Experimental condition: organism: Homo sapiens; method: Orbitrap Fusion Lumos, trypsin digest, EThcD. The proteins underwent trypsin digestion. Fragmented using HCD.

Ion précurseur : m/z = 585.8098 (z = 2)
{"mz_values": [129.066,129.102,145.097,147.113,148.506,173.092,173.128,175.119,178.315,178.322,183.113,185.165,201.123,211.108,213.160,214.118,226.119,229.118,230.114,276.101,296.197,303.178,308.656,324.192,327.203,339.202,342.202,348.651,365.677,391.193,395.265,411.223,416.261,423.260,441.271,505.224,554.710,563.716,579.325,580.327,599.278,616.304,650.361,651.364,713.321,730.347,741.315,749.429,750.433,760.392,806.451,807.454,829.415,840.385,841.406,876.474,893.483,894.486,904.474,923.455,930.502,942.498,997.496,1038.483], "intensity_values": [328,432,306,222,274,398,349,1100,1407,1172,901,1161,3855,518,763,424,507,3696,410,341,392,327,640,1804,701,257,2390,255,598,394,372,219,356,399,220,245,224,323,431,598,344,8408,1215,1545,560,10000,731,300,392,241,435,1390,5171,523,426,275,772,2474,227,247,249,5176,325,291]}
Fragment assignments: 175.119 (y1 +R) | 391.193 (y3 +SE) | 616.304 (y5 +PQ) | 308.656 (y5++) | 730.347 (y6 +N) | 365.677 (y6++) | 829.415 (y7 +V) | 942.498 (y8 +L) | 229.118 (b2 +EV) | 342.202 (b3 +L) | 441.271 (b4 +V) | 599.278 (y5-NH3) | 713.321 (y6-NH3) | 211.108 (b2-H2O) | 324.192 (b3-H2O) | 423.260 (b4-H2O) | 201.123 (a2) | 185.165 (internal-VL-CO) | 213.160 (internal-VL) | 214.118 (internal-VN) | 226.119 (internal-PQ) | 327.203 (internal-LVN)
What it could be:
  EVLVNPQSER (99%)
PTMs: none; Monoisotopic mass: 1169.6041 Da; Precursor error: +0.9 ppm; Share of listed intensity explained: 68%; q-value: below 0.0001; Precursor neutral mass: 1169.605 Da; Order taken from the database: E1-V2, P6-Q7, S8-E9
Apparently also in the isolation window: GAM(ox)SGVAYIQR, 2+, precursor 584.79. Ions: 129.066 (b2) | 276.101 (b3) | 303.178 (y2) | 416.261 (y3) | 579.325 (y4) | 650.361 (y5) | 749.429 (y6) | 806.451 (y7) | 893.483 (y8)